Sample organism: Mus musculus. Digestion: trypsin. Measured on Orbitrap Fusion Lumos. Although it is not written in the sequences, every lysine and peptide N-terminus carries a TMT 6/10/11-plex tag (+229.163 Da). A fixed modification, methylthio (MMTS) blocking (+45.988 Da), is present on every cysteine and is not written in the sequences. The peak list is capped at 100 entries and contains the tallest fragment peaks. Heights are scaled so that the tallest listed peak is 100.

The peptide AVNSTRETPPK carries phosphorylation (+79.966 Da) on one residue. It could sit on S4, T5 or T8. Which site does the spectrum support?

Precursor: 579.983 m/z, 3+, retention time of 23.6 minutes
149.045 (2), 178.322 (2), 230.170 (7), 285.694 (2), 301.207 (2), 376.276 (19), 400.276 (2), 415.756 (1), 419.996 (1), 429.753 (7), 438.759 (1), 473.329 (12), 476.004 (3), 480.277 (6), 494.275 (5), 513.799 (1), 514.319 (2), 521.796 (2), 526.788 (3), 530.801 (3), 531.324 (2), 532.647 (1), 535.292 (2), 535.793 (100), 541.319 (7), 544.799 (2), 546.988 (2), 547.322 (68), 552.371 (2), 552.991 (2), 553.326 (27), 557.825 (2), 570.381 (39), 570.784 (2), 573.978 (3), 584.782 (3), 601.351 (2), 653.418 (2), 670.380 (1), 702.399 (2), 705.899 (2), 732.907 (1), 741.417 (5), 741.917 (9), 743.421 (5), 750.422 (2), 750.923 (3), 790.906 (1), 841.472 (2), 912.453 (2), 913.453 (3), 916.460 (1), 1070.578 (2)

T8 fits b6^2+ at 429.753, b7^2+ at 494.275 and b5 at 702.399; the alternative, T5, fails to. The ion evidence from b6^2+ at 429.753, b7^2+ at 494.275 and b4 at 601.351 matches a modified T8 and not a modification on S4. The peptide is AVNSTRET(+79.97)PPK, with the modification on T8.

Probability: 99%
Peak assignments:
intact tag	230.170
y3^2+	285.694
b1	301.207
y1	376.276
b2	400.276
b6^2+	429.753
y2	473.329
b7^2+	494.275
b3	514.319
b8-98^2+	535.793
p-98^3+	547.322
y3-18	552.371
y3	570.381
p-18^3+	573.978
b8^2+	584.782
b4	601.351
y4-98	653.418
y10-98^2+	670.380
b5	702.399
b6-17	841.472
b8-98	1070.578